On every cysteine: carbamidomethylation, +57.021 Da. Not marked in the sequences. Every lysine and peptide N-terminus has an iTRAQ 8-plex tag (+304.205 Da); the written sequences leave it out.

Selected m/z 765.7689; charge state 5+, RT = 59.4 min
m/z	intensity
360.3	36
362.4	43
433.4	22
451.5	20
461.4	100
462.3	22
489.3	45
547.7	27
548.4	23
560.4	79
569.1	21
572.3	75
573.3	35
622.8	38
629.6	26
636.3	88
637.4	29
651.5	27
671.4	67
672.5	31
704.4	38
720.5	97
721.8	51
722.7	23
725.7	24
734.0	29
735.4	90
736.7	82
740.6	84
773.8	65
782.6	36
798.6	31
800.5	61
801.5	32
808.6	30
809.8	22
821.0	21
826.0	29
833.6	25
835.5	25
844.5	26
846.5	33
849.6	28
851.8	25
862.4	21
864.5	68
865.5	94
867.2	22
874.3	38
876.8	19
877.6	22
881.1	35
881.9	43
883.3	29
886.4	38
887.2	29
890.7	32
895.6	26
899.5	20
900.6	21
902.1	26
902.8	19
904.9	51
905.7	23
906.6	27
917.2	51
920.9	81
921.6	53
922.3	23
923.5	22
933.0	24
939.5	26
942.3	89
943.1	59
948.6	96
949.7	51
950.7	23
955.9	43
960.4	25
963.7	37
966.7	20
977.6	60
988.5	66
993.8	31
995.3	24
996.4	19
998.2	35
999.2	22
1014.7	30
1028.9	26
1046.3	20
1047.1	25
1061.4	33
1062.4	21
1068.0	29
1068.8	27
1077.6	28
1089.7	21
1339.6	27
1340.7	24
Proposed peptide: GVVCIDEFDKM[Dioxidation]SDMDRTAIHEVM[Oxidation]EQGR
Reliability: low, 60%
Competing matches: GVVCIDEFDKMSDM[Dioxidation]DRTAIHEVM[Oxidation]EQGR (very low, 25%)
Positional isomers that this scan does not fully resolve.
Explained peaks, taking the likeliest candidate: 360.3 is y3; 362.4 is b1; 433.4 is a2; 461.4 is b2; 462.3 is b2 isotope; 489.3 is y4; 560.4 is b3; 636.3 is y5; 637.4 is y5 isotope; 720.5 is b4; 735.4 is y6; 833.6 is b5; 864.5 is y7; 902.8 is y15++; 948.6 is b6; 949.7 is b6 isotope; 1077.6 is b7; 1339.6 is b9; 1340.7 is b9 isotope

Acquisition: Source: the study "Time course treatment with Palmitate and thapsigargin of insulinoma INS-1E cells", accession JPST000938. This one is from Rattus rattus. Sample conditions: material: INS-1E insulinoma cells; strain: INS-1E. Protease for the digest: trypsin. Setup: LTQ Orbitrap Velos, CID. Fragments were measured at unit resolution, so match them within 0.5 m/z.